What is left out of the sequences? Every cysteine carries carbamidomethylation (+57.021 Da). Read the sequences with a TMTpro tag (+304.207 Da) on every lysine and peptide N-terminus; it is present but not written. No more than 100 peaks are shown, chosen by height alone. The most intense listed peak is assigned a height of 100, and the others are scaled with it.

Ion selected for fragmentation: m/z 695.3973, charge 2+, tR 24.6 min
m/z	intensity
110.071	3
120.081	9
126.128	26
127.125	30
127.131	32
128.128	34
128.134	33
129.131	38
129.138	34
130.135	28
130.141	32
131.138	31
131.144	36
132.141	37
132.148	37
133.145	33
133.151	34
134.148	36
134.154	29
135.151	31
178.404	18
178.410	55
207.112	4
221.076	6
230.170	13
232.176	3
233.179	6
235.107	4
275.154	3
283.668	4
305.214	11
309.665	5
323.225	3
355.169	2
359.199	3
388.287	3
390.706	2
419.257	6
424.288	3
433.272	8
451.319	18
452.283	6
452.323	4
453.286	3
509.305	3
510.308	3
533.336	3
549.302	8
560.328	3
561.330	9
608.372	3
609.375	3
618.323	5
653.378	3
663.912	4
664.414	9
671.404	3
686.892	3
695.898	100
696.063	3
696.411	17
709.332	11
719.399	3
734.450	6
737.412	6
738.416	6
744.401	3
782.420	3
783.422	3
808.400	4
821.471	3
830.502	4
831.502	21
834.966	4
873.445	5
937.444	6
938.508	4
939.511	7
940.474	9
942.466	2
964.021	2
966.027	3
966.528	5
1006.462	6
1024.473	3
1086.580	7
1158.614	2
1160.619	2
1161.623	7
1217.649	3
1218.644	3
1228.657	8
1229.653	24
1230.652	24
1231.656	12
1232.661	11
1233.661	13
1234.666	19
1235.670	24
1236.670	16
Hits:
1) FGVESDK: probable
Elemental formula: C50[13C]14H102N10[15N]4O19; Theoretical neutral mass: 1388.7797 Da; Intensity explained: 52%; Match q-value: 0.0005; From protein: Pericentriolar material 1 protein (PCM1, Q15154); Protein positions: 52-58; Protein's organism: Homo sapiens; Order not shown by the fragments: S5-D6
Assignments:
Imm-F: 120.081
reporter ion: 126.128
reporter ion: 127.125
reporter ion: 127.131
reporter ion: 128.128
reporter ion: 128.134
reporter ion: 129.131
reporter ion: 129.138
reporter ion: 130.135
reporter ion: 130.141
reporter ion: 131.138
reporter ion: 131.144
reporter ion: 132.141
reporter ion: 132.148
reporter ion: 133.145
reporter ion: 133.151
reporter ion: 134.148
reporter ion: 134.154
reporter ion: 135.151
whole tag: 305.214
a1: 424.288
y1: 451.319
b1: 452.283
y1 M+1: 452.323
b1 M+1: 453.286
b2: 509.305
b3: 608.372
y3: 653.378
b4-18: 719.399
b4: 737.412
y4: 782.420
y4 M+1: 783.422
y6: 938.508

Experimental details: Biological source: Homo sapiens. Experimental condition: strain: HCT116; material: cell lysate; extract: soluble fraction after 48-58 °C heat gradient; multiplexed treatments: water control, O-acetyl-ADP-ribose, ADP-ribose, nicotinamide, NAD, AMP (1 mM each). Peptides were produced with trypsin as the protease. Instrument: Orbitrap Fusion Lumos; fragmentation: HCD.